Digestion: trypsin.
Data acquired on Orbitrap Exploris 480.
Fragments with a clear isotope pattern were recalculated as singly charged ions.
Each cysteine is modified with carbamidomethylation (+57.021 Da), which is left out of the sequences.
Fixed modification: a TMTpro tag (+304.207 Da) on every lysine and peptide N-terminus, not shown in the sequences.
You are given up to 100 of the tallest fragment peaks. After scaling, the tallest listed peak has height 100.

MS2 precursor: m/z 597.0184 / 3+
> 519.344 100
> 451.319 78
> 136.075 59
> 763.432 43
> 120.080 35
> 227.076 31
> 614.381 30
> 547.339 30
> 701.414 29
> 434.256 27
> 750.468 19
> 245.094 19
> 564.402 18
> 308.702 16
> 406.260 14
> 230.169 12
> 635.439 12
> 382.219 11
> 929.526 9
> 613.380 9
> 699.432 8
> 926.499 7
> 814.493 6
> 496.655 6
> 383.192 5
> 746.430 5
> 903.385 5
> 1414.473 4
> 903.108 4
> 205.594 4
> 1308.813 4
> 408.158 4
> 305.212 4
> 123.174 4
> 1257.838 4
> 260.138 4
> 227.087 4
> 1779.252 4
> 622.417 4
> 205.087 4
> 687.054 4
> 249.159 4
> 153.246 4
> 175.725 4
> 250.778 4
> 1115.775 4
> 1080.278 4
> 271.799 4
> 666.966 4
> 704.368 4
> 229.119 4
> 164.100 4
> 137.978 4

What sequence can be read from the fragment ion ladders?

Precursor m/z = 597.0184, charge = 3+, neutral mass = 1788.033 Da.

y series (read from the C-terminus; start 19.018, water plus a proton):
y1 451.319: +432.301 = K(+304.21)
y2 564.402: +113.083 = L/I
y3 635.439: +71.037 = A
y4 750.468: +115.029 = D
Taking the last y ion from MH+ leaves 1038.57 = a gap, left open

b ladder from the N-terminus, baseline proton = 1.007:
b1 406.260: +405.253 = T with the terminal +304.21
b2 519.344: +113.084 = L/I
b4 763.432: +244.088 = a gap that may be D + E, or M(+15.99) + P (this step gives no order)
b5 926.499: +163.067 = Y

The complement of y 750.468 lies 113.08 from b 926.499: L/I

What the steps support is TL(244.088 Da)YLDALK; they leave the rest open. Each L may be isoleucine.

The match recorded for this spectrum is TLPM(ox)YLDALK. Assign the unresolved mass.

244.088 Da is PM(ox), whose residues add up to 244.088.
Calculated mass 1788.035 Da; observed 1788.033 Da.

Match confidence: 99%
What each peak is:
519.344,b2
451.319,y1
136.075,imm(Y)
763.432,b4
750.468,y4
245.094,int. PM(ox)
564.402,y2
406.260,b1
635.439,y3
699.432,b4-CH4SO
926.499,b5
408.158,int. PM(ox)Y
305.212,whole tag
229.119,int. LD